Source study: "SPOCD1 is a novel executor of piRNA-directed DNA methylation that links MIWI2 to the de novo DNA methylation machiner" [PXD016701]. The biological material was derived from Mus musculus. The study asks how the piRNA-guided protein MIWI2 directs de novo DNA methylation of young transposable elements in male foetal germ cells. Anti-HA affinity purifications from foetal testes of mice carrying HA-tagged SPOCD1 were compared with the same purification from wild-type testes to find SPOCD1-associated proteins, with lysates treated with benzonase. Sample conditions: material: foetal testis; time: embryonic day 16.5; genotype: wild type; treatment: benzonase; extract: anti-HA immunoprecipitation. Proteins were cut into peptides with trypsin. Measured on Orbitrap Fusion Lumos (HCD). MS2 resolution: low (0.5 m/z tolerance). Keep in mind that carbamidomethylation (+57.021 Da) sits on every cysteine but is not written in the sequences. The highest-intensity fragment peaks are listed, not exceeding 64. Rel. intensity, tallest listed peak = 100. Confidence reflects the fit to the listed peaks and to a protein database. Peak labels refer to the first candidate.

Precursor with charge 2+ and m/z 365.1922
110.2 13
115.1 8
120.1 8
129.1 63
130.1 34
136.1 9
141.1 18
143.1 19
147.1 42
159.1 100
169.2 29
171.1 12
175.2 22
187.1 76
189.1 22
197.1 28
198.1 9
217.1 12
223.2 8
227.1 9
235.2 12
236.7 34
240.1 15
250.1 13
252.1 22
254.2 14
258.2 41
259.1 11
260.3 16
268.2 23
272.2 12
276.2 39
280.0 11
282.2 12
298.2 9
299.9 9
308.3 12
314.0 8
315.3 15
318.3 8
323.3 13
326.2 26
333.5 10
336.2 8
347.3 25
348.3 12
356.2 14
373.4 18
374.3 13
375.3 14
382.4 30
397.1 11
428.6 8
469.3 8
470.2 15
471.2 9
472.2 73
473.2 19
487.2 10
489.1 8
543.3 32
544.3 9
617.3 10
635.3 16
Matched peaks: 159.1 a2, 187.1 b2, 472.2 y4, 129.1 y1-H2O, 147.1 y1, 258.2 b3, 276.2 y2, 236.7 y4++, 543.3 y5, 473.2 y4 13C, 240.1 b3-H2O, 356.2 parent-H2O++, 375.3 y3, 544.3 y5 13C
Match: DAAPVEK
Reliability: very likely
Competing matches: none in contention
Calculated mass: 728.3705 Da | Matched intensity: 44% | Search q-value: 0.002 | Protein: Anaphase-promoting complex subunit 1 (Anapc1, P53995) | Location: 478-484 | Protein's organism: Mus musculus | Order taken from the database: D1-A2